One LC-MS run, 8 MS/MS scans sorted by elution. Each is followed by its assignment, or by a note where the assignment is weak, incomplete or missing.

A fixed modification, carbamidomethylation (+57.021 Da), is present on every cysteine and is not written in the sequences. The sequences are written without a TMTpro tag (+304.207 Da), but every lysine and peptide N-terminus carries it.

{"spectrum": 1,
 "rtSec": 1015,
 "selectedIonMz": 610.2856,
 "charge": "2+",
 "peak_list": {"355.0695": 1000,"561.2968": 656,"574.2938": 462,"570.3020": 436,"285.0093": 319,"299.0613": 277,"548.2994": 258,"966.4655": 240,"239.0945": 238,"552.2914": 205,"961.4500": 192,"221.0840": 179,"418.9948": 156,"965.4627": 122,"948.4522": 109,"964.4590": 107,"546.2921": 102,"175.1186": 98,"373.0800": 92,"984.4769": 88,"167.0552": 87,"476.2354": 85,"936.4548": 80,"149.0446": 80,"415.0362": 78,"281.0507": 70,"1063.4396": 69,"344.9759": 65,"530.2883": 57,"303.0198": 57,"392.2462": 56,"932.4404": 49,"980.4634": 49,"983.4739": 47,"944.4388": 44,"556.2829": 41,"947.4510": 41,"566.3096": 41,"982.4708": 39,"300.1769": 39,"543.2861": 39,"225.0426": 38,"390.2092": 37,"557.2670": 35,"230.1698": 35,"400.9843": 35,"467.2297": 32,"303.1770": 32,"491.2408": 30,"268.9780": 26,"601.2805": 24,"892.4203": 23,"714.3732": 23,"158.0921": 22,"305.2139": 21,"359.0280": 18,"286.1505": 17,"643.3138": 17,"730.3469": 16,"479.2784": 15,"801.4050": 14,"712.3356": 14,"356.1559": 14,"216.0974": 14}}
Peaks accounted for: y1-NH3 = 158.0921, y1 = 175.1186, y2-NH3 = 286.1505, y2 = 303.1770, intact tag = 305.2139, y3 = 390.2092, b1 = 392.2462, b2 = 479.2784, b3-H3PO4 = 548.2994, y5-H2O = 556.2829, y5-NH3 = 557.2670, p-H3PO4^2+ = 561.2968, y5 = 574.2938, p-H2O^2+ = 601.2805, y6-H3PO4 = 643.3138, y7-H3PO4 = 730.3469
Match: SSS(+79.97)PSSQR
Chance of being right: 98%
Mods: phosphorylation on S3
Elemental formula: C39[13C]7H80N13[15N]2O21P
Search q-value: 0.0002
Order not shown by the fragments: P4-S5

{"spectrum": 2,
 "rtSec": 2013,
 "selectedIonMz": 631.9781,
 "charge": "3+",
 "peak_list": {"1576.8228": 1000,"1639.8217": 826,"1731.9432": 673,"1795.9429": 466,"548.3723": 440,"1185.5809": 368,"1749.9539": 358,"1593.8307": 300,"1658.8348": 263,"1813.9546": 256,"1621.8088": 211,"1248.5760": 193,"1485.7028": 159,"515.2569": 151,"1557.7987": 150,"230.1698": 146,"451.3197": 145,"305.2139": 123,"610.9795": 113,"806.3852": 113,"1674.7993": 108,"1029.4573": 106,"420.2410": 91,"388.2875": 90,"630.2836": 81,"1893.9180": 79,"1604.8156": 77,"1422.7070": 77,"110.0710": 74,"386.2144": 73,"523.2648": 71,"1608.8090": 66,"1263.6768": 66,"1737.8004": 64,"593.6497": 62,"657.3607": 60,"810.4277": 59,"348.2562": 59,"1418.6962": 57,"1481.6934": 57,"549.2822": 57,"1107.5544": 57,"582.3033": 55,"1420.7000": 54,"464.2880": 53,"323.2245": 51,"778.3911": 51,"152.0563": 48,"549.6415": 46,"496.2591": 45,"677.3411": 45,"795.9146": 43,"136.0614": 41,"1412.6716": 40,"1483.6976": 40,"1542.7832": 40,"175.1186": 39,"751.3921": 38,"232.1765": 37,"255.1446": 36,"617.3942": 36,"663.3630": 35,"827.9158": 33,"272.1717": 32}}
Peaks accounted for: y1 = 175.1186, y2-NH3 = 255.1446, y2 = 272.1717, intact tag = 305.2139, y4 = 386.2144, y5 = 515.2569, y6 = 630.2836, p = 1893.9180
Match: KASSS(+79.97)DDEGGPR
Chance of being right: 40%
Alternatives: KASS(+79.97)SDDEGGPR, probability 25%; KAS(+79.97)SSDDEGGPR, probability 25%
Localization is not certain.

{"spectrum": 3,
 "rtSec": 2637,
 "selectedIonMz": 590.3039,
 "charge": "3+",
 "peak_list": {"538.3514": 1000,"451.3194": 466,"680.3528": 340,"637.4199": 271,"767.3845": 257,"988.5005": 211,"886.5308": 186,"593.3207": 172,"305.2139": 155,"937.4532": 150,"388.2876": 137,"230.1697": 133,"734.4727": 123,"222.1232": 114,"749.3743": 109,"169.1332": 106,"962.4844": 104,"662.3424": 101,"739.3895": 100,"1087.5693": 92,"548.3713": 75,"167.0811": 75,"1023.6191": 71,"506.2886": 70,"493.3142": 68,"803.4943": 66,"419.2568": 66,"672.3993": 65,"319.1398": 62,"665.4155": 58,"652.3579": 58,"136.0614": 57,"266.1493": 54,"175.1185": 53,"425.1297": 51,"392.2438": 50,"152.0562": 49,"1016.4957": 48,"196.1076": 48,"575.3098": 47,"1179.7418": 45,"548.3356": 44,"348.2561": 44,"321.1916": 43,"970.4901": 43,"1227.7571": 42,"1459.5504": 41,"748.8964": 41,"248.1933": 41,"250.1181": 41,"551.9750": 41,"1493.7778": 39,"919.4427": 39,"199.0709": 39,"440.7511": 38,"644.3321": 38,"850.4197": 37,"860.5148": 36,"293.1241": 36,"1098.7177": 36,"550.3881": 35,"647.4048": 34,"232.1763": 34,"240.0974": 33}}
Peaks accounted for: intact tag = 305.2139, b1 = 419.2568, y1 = 451.3194, b2 = 506.2886, y2 = 538.3514, b3-H2O = 575.3098, b3 = 593.3207, y3 = 637.4199, a4 = 652.3579, b4-H2O = 662.3424, b4 = 680.3528, y4 = 734.4727, a5 = 739.3895, b5-H2O = 749.3743, b5 = 767.3845, y5-H3PO4 = 803.4943, b6-H2O = 850.4197, b7-H3PO4 = 937.4532
Match: NSSSSTS(+79.97)PVSK
Chance of being right: 95%
Mods: phosphorylation on S7
Elemental formula: C58[13C]14H124N15[15N]4O29P
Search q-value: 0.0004
Order not shown by the fragments: T6-S7

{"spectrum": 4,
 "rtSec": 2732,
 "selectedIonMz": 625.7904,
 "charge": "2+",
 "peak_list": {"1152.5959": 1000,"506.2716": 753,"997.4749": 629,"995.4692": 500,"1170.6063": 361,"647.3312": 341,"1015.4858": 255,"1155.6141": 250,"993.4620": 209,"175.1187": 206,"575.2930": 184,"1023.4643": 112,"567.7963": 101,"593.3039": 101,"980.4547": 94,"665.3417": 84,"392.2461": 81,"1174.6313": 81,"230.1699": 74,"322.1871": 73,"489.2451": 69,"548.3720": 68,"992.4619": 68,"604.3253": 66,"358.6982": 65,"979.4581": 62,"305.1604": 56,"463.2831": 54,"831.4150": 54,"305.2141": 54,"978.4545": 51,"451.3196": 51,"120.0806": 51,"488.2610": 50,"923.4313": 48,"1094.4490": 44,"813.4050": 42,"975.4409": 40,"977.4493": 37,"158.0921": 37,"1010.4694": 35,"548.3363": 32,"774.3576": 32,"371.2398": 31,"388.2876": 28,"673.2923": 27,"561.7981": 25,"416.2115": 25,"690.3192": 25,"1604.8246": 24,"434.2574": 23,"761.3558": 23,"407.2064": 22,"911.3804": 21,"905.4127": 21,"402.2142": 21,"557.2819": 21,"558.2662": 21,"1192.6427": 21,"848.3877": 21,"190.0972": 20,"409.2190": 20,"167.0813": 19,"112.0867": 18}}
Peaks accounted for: Imm-R-NH3 = 112.0867, Imm-F = 120.0806, y1-NH3 = 158.0921, y1 = 175.1187, y2-NH3 = 305.1604, intact tag = 305.2141, y2 = 322.1871, b1 = 392.2461, y3 = 409.2190, b2 = 463.2831, y4-H2O = 488.2610, y4-NH3 = 489.2451, y4 = 506.2716, y5-H3PO4 = 575.2930, b4-H3PO4 = 647.3312, y6-H3PO4 = 690.3192, y7-H3PO4 = 761.3558, b6-H3PO4 = 831.4150, b6-H2O = 911.3804
Match: SADS(+79.97)PSFR
Chance of being right: 99%
Mods: phosphorylation on S4
Elemental formula: C44[13C]7H81N12[15N]2O20P
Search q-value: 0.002
Order not shown by the fragments: D3-S4

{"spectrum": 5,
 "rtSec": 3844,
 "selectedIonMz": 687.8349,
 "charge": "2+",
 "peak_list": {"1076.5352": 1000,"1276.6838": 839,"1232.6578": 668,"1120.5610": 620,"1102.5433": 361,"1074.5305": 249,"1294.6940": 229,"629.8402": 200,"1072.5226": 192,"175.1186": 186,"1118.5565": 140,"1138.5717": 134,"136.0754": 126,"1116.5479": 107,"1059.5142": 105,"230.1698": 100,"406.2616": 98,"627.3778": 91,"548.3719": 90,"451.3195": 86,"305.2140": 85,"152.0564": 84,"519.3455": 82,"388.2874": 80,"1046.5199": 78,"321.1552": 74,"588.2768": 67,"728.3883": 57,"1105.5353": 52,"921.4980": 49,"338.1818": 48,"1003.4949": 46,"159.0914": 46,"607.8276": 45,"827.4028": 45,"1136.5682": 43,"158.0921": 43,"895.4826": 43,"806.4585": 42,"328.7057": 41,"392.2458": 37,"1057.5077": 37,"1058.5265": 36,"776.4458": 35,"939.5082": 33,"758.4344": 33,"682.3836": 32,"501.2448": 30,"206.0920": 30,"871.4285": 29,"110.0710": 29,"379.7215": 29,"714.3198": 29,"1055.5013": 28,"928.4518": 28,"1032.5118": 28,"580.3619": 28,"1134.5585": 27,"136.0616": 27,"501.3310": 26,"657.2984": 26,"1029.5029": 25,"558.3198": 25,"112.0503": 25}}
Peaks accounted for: Imm-Y = 136.0754, y1-NH3 = 158.0921, y1 = 175.1186, intact tag = 305.2140, y2-NH3 = 321.1552, y2 = 338.1818, b1 = 406.2616, y3 = 501.2448, b2-H2O = 501.3310, b2 = 519.3455, y4 = 588.2768, y5-H3PO4 = 657.2984, b5-H3PO4 = 776.4458, y7-H3PO4 = 871.4285, b6-H3PO4 = 939.5082
Match: TITS(+79.97)SYYR
Chance of being right: 75%
Alternatives: TIT(+79.97)SSYYR, probability 15%
Localization is not certain.

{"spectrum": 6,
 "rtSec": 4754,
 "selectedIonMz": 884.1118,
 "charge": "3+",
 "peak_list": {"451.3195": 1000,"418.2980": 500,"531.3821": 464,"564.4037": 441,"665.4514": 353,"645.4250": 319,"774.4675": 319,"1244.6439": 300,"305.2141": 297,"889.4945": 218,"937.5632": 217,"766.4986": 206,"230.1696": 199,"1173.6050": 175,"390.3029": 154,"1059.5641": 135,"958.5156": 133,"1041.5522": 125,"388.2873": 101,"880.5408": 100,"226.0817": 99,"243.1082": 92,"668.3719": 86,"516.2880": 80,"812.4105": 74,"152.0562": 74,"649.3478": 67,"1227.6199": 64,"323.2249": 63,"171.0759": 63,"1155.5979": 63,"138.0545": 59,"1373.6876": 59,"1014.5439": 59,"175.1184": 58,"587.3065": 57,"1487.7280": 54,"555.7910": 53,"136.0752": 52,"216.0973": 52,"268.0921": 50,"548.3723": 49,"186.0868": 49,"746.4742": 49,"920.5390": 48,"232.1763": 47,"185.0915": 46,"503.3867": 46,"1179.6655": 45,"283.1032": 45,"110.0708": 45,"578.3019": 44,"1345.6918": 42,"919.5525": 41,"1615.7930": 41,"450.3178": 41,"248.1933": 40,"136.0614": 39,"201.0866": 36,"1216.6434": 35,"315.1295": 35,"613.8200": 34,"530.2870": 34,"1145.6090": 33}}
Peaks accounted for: int NA = 186.0868, int AE = 201.0866, int TN = 216.0973, int NQ = 243.1082, intact tag = 305.2141, int NAE = 315.1295, a1 = 390.3029, b1 = 418.2980, y1 = 451.3195, a2 = 503.3867, b2 = 531.3821, y2 = 564.4037, b3 = 645.4250, y3 = 665.4514, a4 = 746.4742, y4 = 766.4986, b4 = 774.4675, y5 = 880.5408, b5 = 889.4945, y6-H2O = 919.5525, y6-NH3 = 920.5390, y6 = 937.5632, b6-H3PO4 = 958.5156, b7-H3PO4 = 1059.5641, b8-H3PO4 = 1173.6050, y8 = 1179.6655, b9-H3PO4 = 1244.6439, b10-H3PO4 = 1373.6876, b11-H3PO4 = 1487.7280, b12-H3PO4 = 1615.7930
Match: LINEDS(+79.97)TNAENQGNTTLK
Chance of being right: 85%
Alternatives: LINEDST(+79.97)NAENQGNTTLK, probability 10%
Localization is not certain.
Mods: phosphorylation on S6
Elemental formula: C95[13C]14H183N26[15N]4O43P
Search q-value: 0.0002
Order not shown by the fragments: S6-E10, N11-Q12

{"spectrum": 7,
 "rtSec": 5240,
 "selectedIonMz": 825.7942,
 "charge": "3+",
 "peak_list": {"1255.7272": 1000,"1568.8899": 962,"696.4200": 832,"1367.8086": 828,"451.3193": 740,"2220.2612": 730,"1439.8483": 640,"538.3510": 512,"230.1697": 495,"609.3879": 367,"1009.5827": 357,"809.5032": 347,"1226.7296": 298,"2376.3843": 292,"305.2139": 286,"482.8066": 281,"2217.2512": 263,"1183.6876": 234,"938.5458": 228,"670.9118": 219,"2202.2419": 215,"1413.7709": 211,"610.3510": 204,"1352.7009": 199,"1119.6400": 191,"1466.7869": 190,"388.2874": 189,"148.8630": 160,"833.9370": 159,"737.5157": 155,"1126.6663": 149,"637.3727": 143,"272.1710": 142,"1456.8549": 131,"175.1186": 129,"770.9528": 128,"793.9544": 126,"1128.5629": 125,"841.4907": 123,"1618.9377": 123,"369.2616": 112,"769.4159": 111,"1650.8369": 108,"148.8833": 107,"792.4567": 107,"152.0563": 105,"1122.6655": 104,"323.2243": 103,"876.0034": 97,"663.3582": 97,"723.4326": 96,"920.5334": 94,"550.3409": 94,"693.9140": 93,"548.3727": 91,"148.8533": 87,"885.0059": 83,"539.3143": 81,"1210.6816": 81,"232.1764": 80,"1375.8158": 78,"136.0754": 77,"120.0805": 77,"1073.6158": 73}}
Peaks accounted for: Imm-Y = 136.0754, intact tag = 305.2139, b1^2+ = 369.2616, y1 = 451.3193, b4-H3PO4^2+ = 482.8066, y2 = 538.3510, y3 = 609.3879, y4 = 696.4200, b1 = 737.5157, b9^2+ = 769.4159, y5 = 809.5032, b10^2+ = 833.9370, b11-H3PO4^2+ = 841.4907, b12-H3PO4^2+ = 885.0059, y6-H2O = 920.5334, y6 = 938.5458, y7 = 1009.5827, y8 = 1122.6655, b7-H3PO4 = 1255.7272, b9-H3PO4 = 1439.8483, b8 = 1466.7869, b10-H3PO4 = 1568.8899
Match: KTGS(+79.97)YGALAEISASK
Chance of being right: 90%
Alternatives: KT(+79.97)GSYGALAEISASK, probability 5%
Localization is not certain.
Mods: phosphorylation on S4
Elemental formula: C88[13C]21H183N20[15N]6O35P
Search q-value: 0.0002
Order not shown by the fragments: T2-A7

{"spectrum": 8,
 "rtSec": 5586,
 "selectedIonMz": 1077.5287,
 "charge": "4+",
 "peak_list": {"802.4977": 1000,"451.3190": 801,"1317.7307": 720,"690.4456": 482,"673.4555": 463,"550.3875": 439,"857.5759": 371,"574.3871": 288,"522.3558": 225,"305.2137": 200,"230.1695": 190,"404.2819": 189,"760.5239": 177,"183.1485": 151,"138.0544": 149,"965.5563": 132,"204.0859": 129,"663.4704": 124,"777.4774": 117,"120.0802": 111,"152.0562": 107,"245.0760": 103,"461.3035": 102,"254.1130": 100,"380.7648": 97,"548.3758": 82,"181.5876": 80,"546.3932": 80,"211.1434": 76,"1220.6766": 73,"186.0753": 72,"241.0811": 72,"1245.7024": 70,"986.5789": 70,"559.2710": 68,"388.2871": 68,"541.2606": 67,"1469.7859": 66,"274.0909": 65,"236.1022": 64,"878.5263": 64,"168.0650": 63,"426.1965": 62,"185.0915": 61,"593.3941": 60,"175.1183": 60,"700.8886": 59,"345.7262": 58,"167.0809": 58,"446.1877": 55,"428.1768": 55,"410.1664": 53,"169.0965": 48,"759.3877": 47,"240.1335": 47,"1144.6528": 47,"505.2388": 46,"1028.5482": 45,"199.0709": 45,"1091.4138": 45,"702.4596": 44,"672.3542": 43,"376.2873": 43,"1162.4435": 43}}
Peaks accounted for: int PS-H2O = 167.0809, int AP = 169.0965, int PS = 185.0915, int AAP = 240.1335, intact tag = 305.2137, y4^2+ = 345.7262, a1 = 376.2873, b1 = 404.2819, int PSSSS = 446.1877, y1 = 451.3190, b2 = 461.3035, y2 = 522.3558, int PPSAST = 541.2606, a3 = 546.3932, int PSSSSI = 559.2710, b3 = 574.3871, y3 = 593.3941, b4 = 673.4555, y4 = 690.4456, y12-H3PO4^2+ = 700.8886, y5 = 777.4774, b5 = 802.4977, y6 = 878.5263, y7 = 965.5563, b7 = 986.5789, b9 = 1144.6528, y10 = 1220.6766, b10 = 1245.7024, y11 = 1317.7307
Match: VGIVEPSSATSGDSDDAAPSSSSILSST(+79.97)PPSASTSPAAK
Chance of being right: 25%
Alternatives: VGIVEPSSATS(+79.97)GDSDDAAPSSSSILSSTPPSASTSPAAK, probability 10%; VGIVEPSSATSGDS(+79.97)DDAAPSSSSILSSTPPSASTSPAAK, probability 10%; VGIVEPSSATSGDSDDAAPS(+79.97)SSSILSSTPPSASTSPAAK, probability 10%
Localization is not certain.

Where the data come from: Sample from Mus musculus. Recorded for this sample: material: chondrocytes; extract: phosphopeptide enriched (Fe-NTA); fraction: 08. Cleavage enzyme: trypsin. The instrument in this experiment was Orbitrap Fusion Lumos.